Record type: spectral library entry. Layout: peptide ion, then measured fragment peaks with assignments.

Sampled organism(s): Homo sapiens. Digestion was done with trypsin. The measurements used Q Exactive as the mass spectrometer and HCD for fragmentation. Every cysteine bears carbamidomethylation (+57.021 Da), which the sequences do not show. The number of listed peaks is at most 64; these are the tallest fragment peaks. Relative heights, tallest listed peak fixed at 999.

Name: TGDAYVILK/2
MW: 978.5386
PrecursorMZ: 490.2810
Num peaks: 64
101.072 183
102.056 73
110.072 196
113.072 79
120.081 708
129.103 372 y_1-18
130.087 190 y_1-17
131.082 409 a_2
136.076 311 imm(Y)
141.066 62 b_2-18
143.118 184
147.113 354 y_1
159.077 550 b_2
171.113 72
173.129 69
175.120 270
176.107 131
183.150 142
185.166 60
187.145 999
197.129 63
199.181 76
201.124 79
211.145 116
213.160 59
215.140 206
221.129 173
223.108 177
231.115 66
233.166 64
235.107 85
249.124 102
251.151 61
256.093 72 b_3-18
260.198 271 y_2
263.139 86
272.160 60
274.104 328 b_3
320.161 61
334.177 135 int(AYV)
350.136 154 int(DAY)
373.282 218 y_3
376.226 59 int(YVI)
433.760 79
447.262 73 int(AYVI)
449.204 219 int(DAYV)
472.352 124 y_4
480.261 91
506.226 83
527.330 71
562.292 67
609.300 97
618.321 195
619.315 89
635.415 165 y_5
656.373 127
706.451 156 y_6
729.433 77
731.408 237
765.391 603
769.460 66
821.480 198 y_7
832.454 79
878.501 245 y_8
P(correct): 0.99

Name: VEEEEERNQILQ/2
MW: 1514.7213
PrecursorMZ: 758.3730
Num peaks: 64
101.072 219 imm(Q)
102.056 169 imm(E)
110.072 251
120.081 109
122.097 76
129.103 351
130.050 423 y_1-17
136.076 274
141.103 96
143.118 78
147.077 999 y_1
147.113 151
150.128 163
166.054 72
168.139 282
169.098 117
171.113 87
175.120 314
178.053 101
185.093 75
201.124 321 a_2
213.088 69
215.140 79
226.119 70
229.119 409 b_2
230.113 104
241.083 100 int(EE-18)
242.151 127 y_2-18
243.135 138 y_2-17
258.111 104
259.093 113 int(EE)
260.161 660 y_2
312.181 77
358.162 99 b_3
411.247 81
516.735 262
572.252 342 b_9^2
606.283 86
614.798 78
615.294 108
624.305 127
624.798 77
713.338 100
723.342 78
740.366 116
741.329 112
749.371 72 precursor-18^2
749.852 250 precursor-17^2
765.439 100
852.474 168
981.502 72
992.463 79
1015.436 86 b_8
1029.541 91 y_8
1141.543 68 y_9-17
1143.495 344 b_9
1158.590 104
1228.581 204 a_10
1247.603 80
1256.584 387 b_10
1259.604 95
1287.622 139 y_10
1341.662 95 a_11
1369.663 229 b_11
P(correct): 0.99